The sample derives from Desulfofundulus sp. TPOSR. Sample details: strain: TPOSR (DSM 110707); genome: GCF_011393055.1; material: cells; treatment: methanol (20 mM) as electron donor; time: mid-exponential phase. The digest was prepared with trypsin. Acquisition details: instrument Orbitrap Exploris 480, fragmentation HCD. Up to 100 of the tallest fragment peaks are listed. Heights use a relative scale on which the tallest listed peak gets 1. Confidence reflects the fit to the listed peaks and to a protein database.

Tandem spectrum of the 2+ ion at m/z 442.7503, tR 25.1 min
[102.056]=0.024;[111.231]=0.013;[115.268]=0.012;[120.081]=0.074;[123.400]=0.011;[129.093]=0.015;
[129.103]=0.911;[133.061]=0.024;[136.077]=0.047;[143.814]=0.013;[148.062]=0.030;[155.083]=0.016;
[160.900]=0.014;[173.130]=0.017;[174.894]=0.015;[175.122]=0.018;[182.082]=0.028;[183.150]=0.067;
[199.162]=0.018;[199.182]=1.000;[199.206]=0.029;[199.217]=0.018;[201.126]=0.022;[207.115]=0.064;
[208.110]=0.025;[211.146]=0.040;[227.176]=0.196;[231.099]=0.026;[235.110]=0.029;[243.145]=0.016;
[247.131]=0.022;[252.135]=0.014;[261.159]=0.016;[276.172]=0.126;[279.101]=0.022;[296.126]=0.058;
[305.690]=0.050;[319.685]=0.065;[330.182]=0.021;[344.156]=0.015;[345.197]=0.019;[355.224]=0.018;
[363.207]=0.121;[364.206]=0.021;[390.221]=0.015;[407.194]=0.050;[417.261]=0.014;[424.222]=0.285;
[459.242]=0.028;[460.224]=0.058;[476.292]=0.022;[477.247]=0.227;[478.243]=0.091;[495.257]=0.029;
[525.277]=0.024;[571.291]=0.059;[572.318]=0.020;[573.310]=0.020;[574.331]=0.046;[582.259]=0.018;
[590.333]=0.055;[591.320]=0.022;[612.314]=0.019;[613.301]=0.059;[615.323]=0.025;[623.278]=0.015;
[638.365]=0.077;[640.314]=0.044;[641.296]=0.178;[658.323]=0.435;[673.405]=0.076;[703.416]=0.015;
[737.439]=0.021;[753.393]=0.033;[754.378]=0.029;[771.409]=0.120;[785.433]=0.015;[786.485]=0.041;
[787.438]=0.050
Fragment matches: 182.082: y1, 296.126: y2, 424.222: y3, 571.291: y4, 658.323: y5, 771.409: y6, 227.176: b2, 703.416: b6, 279.101: y2-NH3, 407.194: y3-NH3, 640.314: y5-H2O, 641.296: y5-NH3, 753.393: y6-H2O, 754.378: y6-NH3, 199.182: a2, 173.130: int. IS-CO, 201.126: int. IS, 207.115: int. SF-CO, 235.110: int. SF, 243.145: int. KN, 276.172: int. FK, 345.197: int. SFK-H2O, 363.207: int. SFK, 476.292: int. ISFK, 477.247: int. SFKN, 120.081: immonium F, 136.077: immonium Y
Sequences that fit:
#1 IISFKNY, 0.99
PTMs: none | Chemical formula: C43H65N9O11 | Calculated monoisotopic mass: 883.4804 Da | Cleavages seen: 6 of 6 | Precursor neutral mass: 883.486 Da | Order not fixed by the main ion series: none